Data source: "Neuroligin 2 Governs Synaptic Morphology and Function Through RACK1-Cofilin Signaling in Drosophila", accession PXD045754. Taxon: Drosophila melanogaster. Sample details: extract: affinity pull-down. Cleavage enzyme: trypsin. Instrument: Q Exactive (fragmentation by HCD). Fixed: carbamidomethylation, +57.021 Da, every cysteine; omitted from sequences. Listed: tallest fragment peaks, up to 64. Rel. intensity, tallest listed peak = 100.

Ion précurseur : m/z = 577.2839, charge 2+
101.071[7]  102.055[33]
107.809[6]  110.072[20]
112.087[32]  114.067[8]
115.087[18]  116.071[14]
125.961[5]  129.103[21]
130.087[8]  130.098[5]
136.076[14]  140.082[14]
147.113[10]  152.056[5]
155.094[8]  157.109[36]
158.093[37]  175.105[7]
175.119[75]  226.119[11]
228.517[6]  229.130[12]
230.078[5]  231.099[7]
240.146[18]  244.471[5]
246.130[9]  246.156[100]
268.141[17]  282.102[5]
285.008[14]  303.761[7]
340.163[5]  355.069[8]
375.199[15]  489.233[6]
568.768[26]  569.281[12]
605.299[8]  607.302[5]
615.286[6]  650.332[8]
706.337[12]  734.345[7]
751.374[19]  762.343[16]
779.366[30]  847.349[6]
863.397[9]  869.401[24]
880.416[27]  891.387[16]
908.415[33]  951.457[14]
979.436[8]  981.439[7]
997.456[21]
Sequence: RQYTTEEAR (99%)
Mods: none
Chemical formula: C47H76N16O18
Calculated mass: 1152.5523 Da
Intensity explained: 68%
Organism: Drosophila melanogaster
Order taken from the database: none
Peak assignments: 101.071 imm Q, 102.055 imm E, 112.087 imm R-NH3, 136.076 imm Y, 157.109 y1-H2O, 158.093 y1-NH3, 175.119 y1, 229.130 y2-NH3, 231.099 int. TE, 246.156 y2, 268.141 b2-NH3, 375.199 y3, 568.768 parent-NH3++, 605.299 y5, 650.332 b5, 706.337 y6, 751.374 a6, 762.343 b6-NH3, 779.366 b6, 869.401 y7, 880.416 a7, 891.387 b7-NH3, 908.415 b7, 951.457 a8, 979.436 b8, 997.456 y8